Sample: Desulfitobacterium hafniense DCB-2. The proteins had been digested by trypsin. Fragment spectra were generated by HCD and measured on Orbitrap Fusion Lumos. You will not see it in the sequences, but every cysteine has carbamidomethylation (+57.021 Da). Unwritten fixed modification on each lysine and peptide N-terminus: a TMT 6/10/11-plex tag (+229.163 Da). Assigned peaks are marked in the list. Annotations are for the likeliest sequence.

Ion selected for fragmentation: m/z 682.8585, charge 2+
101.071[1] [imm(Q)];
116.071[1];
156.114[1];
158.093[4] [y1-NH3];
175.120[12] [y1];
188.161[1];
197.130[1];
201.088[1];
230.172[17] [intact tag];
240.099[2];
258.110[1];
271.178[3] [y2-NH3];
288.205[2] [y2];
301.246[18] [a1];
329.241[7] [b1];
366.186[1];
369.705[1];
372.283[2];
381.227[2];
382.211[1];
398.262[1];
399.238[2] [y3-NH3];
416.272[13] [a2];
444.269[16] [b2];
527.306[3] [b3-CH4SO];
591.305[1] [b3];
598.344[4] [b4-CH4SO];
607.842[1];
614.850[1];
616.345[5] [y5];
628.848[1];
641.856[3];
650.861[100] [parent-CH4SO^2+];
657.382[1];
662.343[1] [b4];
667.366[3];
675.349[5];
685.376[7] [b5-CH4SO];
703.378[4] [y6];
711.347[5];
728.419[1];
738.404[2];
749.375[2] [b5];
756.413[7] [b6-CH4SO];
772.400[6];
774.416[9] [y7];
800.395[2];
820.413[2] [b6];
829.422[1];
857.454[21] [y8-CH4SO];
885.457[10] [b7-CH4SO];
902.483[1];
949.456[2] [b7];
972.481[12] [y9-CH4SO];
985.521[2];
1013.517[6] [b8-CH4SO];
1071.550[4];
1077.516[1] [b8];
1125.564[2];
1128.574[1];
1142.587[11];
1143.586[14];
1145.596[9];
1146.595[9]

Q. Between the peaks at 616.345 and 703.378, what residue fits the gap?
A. Gap 87.033: serine (S), residue mass 87.032.

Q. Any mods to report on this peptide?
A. Yes, it bears oxidation on M3.

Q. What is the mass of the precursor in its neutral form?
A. The calculation (m/z − 1.00728) × 2 returns 1363.702 Da.

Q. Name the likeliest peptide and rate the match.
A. VDM[+15.9949]ASAEQIR - 0.99

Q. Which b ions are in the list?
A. b1, b2, b3, b4, b5, b6, b7 and b8.